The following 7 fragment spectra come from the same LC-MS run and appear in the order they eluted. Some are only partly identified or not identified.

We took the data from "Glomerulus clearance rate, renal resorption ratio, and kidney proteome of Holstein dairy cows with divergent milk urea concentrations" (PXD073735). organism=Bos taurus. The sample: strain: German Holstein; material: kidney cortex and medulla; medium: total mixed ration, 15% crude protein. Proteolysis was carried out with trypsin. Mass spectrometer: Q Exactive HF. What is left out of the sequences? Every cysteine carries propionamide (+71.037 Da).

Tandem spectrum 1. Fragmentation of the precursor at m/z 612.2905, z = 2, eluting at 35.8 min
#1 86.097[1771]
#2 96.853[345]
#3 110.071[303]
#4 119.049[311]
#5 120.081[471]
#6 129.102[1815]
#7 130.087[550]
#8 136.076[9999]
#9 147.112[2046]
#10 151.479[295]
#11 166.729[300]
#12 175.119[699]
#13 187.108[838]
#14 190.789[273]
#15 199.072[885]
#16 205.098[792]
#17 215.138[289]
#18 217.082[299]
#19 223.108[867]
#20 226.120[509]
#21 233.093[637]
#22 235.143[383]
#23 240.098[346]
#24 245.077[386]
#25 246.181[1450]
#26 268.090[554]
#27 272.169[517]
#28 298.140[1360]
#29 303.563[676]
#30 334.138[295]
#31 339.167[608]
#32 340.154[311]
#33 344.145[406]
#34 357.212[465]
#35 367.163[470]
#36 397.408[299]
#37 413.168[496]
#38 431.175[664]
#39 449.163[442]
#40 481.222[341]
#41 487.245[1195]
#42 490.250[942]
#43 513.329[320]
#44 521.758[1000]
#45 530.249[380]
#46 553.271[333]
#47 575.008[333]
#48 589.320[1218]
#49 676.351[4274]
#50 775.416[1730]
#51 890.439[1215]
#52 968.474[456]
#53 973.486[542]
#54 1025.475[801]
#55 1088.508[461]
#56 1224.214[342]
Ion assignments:
m/z 129.102: y1-H2O
m/z 130.087: y1-NH3
m/z 136.076: imm(Y)
m/z 147.112: y1
m/z 187.108: internal VS
m/z 199.072: internal T[Dehydrated]D
m/z 217.082: internal DE-CO
m/z 223.108: a2
m/z 233.093: b2-H2O
m/z 245.077: internal DE
m/z 246.181: y2
m/z 298.140: internal T[Dehydrated]DV
m/z 334.138: b3
m/z 344.145: internal VDE
m/z 357.212: y3-H2O
m/z 431.175: internal SVDE
m/z 449.163: b4
m/z 487.245: y9++
m/z 490.250: y4
m/z 521.758: y10-H2O++
m/z 589.320: y5
m/z 676.351: y6
m/z 775.416: y7
m/z 890.439: y8
m/z 973.486: y9
Shortlist:
  YST[Dehydrated]DVSVDEVK (likely, 80%)
Neutral mass: 1222.566 Da

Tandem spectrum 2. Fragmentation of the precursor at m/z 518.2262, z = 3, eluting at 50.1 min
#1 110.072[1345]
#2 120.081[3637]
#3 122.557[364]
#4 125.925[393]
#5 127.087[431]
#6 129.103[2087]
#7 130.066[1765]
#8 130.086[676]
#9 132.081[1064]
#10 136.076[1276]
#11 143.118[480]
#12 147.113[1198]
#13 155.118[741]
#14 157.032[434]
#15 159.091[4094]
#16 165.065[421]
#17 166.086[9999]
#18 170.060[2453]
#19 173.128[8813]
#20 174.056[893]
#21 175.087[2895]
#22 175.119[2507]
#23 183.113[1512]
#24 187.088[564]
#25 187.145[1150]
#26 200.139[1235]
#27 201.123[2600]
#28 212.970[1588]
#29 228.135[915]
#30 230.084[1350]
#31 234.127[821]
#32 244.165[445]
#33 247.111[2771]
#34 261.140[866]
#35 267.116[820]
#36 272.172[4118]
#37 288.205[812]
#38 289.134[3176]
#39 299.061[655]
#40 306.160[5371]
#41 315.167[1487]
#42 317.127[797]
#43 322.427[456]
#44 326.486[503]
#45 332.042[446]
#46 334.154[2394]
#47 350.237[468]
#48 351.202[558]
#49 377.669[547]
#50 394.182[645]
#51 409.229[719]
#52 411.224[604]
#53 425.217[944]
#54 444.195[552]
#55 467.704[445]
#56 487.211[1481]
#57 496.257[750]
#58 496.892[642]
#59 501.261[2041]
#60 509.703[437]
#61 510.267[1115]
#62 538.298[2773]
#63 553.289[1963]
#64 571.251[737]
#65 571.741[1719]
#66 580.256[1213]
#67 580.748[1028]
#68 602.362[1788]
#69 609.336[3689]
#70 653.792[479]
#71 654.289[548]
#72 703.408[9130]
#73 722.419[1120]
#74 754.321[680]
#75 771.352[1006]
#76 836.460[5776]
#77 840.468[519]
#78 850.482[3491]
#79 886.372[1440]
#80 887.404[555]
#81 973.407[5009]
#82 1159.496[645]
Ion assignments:
m/z 110.072: imm(H)
m/z 120.081: imm(F)
m/z 159.091: imm(W)
m/z 175.119: y1
m/z 183.113: b2-CH4SO
m/z 247.111: b2
m/z 272.172: y2
m/z 377.669: y6-NH3++
m/z 394.182: b3
m/z 409.229: y3
m/z 487.211: y8++
m/z 496.257: y4
m/z 496.892: parent-CH4SO+++
m/z 553.289: y5
m/z 571.251: y9-H2O++
m/z 571.741: y9-NH3++
m/z 580.256: b4
m/z 653.792: y10++
m/z 654.289: y10++ isotope
m/z 754.321: y6-NH3
m/z 771.352: y6
m/z 886.372: y7
m/z 973.407: y8
m/z 1159.496: y9
Shortlist:
  VM[Oxidation]FWSDW[Dioxidation]GSHPR (very likely, 90%)
Error: +0.2 ppm; Bonds covered: 10 of 11; Neutral mass: 1551.657 Da

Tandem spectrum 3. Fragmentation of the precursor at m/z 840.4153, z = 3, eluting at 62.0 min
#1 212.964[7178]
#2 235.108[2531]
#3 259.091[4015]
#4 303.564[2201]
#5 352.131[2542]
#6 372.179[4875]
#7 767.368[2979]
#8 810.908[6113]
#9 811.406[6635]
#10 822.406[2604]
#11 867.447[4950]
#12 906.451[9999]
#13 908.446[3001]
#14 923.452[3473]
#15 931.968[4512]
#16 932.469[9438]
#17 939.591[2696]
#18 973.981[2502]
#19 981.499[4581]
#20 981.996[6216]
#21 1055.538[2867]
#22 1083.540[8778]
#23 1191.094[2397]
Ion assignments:
m/z 352.131: b3
m/z 810.908: y15++
m/z 811.406: y15++ isotope
m/z 867.447: y16++
m/z 923.452: y17-NH3++
m/z 931.968: y17++
m/z 932.469: y17++ isotope
m/z 981.499: y18++
m/z 981.996: y18++ isotope
m/z 1083.540: y20++
Shortlist:
  M[Oxidation]GFGFVEIGSVTPEPQEGNPRPR with an M+2 precursor (toss-up, 60%)
Neutral mass: 2518.224 Da (M+2 peak)

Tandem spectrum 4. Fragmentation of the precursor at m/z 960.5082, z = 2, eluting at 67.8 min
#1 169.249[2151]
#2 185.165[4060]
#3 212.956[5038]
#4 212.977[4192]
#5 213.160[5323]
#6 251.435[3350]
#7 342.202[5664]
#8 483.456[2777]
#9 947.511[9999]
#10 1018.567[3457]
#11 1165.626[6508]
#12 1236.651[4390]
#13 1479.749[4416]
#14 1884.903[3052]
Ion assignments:
m/z 185.165: a2
m/z 213.160: b2
m/z 342.202: b3
m/z 947.511: y8
m/z 1018.567: y9
m/z 1165.626: y10
m/z 1236.651: y11
m/z 1479.749: y13
Shortlist:
  LVEVNEAFAPQYLAVEK (very likely, 90%)
Error: -1.1 ppm; Bonds covered: 7 of 16; Neutral mass: 1919.002 Da

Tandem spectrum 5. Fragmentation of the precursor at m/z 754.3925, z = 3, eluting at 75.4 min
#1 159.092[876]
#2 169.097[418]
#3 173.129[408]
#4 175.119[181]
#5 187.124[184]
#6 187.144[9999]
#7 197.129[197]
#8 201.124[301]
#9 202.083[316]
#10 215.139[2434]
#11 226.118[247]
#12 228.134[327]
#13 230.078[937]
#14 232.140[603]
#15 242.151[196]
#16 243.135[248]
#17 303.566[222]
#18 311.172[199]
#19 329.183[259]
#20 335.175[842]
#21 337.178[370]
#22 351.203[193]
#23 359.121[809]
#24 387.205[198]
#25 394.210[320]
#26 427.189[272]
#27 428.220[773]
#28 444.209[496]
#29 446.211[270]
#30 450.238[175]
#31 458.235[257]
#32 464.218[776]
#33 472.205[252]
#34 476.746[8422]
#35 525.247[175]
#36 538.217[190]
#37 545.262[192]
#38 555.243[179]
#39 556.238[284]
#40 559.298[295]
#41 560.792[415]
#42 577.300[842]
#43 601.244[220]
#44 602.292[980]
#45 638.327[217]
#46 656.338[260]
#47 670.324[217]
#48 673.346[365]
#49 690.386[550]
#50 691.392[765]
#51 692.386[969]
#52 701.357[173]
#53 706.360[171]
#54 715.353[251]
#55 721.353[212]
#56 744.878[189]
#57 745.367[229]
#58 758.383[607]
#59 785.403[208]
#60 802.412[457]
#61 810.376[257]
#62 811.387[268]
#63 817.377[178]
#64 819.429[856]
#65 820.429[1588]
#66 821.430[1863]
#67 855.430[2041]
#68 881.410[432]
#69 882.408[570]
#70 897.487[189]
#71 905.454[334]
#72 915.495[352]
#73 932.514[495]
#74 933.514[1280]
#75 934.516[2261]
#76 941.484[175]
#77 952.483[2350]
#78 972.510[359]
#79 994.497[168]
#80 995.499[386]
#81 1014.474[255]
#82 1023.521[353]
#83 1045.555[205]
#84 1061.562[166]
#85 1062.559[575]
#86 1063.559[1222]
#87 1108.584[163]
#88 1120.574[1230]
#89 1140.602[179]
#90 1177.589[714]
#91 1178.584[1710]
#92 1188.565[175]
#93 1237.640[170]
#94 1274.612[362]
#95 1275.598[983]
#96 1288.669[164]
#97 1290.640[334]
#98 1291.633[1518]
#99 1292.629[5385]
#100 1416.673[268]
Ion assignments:
m/z 159.092: imm(W)
m/z 173.129: a2
m/z 175.119: y1
m/z 201.124: b2
m/z 226.118: internal GPA
m/z 232.140: y2
m/z 311.172: internal PGVG
m/z 329.183: internal SLQ
m/z 351.203: internal PPGV
m/z 387.205: b3
m/z 428.220: y9++
m/z 458.235: y4
m/z 476.746: y10++
m/z 545.262: y5
m/z 560.792: y12++
m/z 602.292: y6
m/z 656.338: b6-H2O
m/z 673.346: y15++
m/z 701.357: y7
m/z 758.383: y8
m/z 785.403: y17-NH3++
m/z 802.412: b7
m/z 855.430: y9
m/z 897.487: b8-H2O
m/z 915.495: b8
m/z 952.483: y10
m/z 972.510: b9
m/z 1023.521: y11
m/z 1120.574: y12
m/z 1140.602: b11
m/z 1288.669: y14
Shortlist:
  SLWSSLQLGPAPAPPGVGSPEGR with an M+1 precursor (near certain, 99%)
Bonds covered: 16 of 22; Neutral mass: 2260.156 Da (M+1 peak)

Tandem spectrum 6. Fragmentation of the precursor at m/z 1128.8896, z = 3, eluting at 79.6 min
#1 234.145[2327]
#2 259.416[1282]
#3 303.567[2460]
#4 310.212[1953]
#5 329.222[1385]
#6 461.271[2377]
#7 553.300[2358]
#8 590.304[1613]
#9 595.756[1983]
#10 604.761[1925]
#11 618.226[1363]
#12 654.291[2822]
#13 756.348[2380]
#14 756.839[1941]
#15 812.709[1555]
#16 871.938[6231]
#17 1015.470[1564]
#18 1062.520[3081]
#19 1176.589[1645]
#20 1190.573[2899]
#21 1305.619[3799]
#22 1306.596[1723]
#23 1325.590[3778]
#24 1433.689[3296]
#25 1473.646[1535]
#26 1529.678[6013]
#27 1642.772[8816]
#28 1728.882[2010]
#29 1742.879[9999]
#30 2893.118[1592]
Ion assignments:
m/z 234.145: y2
m/z 310.212: internal IPV
m/z 329.222: y3-H2O
m/z 461.271: y4
m/z 553.300: internal PVLQD
m/z 604.761: b12-H2O++
m/z 654.291: b13-H2O++
m/z 756.348: b15-H2O++
m/z 756.839: b15-NH3++
m/z 871.938: y16++
m/z 1062.520: y9
m/z 1190.573: y11
m/z 1305.619: y12
m/z 1325.590: b13
m/z 1433.689: y13
m/z 1529.678: b15
m/z 1642.772: b16
m/z 1742.879: y16
Shortlist:
  TVIGDHGDEQSSVFGIPVLQDGASE[Methyl]EEINLSK (long shot, 15%)
  TVIGDHGDEQSSVFGIPVLQDGASEE[Methyl]EINLSK (long shot, 15%)
  TVIGDHGDEQSSVFGIPVLQDGASEEE[Methyl]INLSK (long shot, 15%)
Positional isomers that this scan does not fully resolve.
Neutral mass: 3383.647 Da

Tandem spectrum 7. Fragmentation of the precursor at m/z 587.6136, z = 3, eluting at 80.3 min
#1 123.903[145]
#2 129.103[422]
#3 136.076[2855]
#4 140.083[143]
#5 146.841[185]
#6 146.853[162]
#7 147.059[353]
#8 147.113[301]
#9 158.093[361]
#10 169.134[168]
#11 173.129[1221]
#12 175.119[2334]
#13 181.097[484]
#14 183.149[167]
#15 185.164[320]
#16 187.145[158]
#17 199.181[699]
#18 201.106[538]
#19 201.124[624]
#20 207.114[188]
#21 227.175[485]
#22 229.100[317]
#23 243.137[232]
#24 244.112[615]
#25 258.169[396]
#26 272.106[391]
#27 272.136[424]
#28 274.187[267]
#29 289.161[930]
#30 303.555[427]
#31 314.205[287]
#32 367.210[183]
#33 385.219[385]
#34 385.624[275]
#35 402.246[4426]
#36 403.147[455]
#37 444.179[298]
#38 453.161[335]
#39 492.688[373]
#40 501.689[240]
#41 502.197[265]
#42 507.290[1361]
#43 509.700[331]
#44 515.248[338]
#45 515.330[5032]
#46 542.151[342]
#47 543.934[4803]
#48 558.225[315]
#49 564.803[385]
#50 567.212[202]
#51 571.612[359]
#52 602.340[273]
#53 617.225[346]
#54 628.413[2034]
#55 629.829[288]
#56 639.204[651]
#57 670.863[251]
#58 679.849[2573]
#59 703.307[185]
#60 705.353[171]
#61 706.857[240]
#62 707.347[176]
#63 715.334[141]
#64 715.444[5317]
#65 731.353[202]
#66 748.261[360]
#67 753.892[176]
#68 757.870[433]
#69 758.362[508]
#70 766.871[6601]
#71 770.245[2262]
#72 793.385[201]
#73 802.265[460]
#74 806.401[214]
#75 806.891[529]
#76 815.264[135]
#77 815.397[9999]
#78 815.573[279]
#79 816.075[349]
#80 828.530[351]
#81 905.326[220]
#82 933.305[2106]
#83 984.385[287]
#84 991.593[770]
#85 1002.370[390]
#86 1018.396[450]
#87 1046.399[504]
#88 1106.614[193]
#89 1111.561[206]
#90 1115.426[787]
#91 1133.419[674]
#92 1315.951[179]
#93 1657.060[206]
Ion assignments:
m/z 136.076: imm(Y)
m/z 158.093: y1-NH3
m/z 173.129: internal LS-CO
m/z 175.119: y1
m/z 199.181: internal LI-CO
m/z 201.106: a2
m/z 201.124: internal LS
m/z 227.175: internal LI
m/z 229.100: b2
m/z 244.112: internal PC-CO
m/z 258.169: y4++
m/z 272.106: internal PC
m/z 272.136: y2-NH3
m/z 289.161: y2
m/z 314.205: internal LSL
m/z 385.219: y3-NH3
m/z 402.246: y3
m/z 403.147: b3
m/z 502.197: internal PCTE
m/z 515.330: y4
m/z 542.151: internal CTED[Cation:Na]
m/z 543.934: y13+++
m/z 564.803: y9++
m/z 628.413: y5
m/z 639.204: internal PCTED[Cation:Na]
m/z 679.849: y11++
m/z 715.444: y6
m/z 757.870: y12-H2O++
m/z 758.362: y12-NH3++
m/z 766.871: y12++
m/z 770.245: b6
m/z 802.265: internal PCTED[Cation:Na]Y
m/z 806.401: y13-H2O++
m/z 806.891: y13-NH3++
m/z 815.397: y13++
m/z 828.530: y7
m/z 933.305: b7
m/z 991.593: y8
m/z 1018.396: a8
m/z 1046.399: b8
m/z 1133.419: b9
Shortlist:
  MPCTEDYLSLILNR plus a sodium ion in place of a proton (+21.982 Da), site not determined (very likely, 90%)
Neutral mass: 1759.819 Da